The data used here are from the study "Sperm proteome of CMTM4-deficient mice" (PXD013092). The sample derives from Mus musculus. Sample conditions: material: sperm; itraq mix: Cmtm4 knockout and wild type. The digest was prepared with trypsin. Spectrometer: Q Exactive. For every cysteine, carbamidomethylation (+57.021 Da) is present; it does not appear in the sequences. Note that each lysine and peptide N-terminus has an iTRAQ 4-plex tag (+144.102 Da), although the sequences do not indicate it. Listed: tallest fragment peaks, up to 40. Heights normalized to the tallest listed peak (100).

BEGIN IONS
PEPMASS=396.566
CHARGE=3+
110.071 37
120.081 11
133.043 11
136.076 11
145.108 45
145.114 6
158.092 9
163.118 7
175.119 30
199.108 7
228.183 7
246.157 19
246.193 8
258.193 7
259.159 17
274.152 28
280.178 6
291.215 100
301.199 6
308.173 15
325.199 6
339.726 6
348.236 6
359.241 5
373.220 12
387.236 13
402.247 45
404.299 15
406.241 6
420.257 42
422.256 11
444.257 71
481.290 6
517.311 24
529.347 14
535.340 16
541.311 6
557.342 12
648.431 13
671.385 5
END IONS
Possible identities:
- ELGLNPEK (near certain, 99%)
Modifications: only the fixed ones | Elemental formula: C47[13C]6H90N12[15N]2O16 | Theoretical neutral mass: 1186.6801 Da | Matched intensity: 61% | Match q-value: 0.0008
What each peak is:
mz,ion
291.215,y1
420.257,y2
517.311,y3
259.159,y3 2+
274.152,b1
387.236,b2
444.257,b3
557.342,b4
671.385,b5
402.247,y2-H2O
246.157,a1
359.241,a2
529.347,a4
145.108,intact tag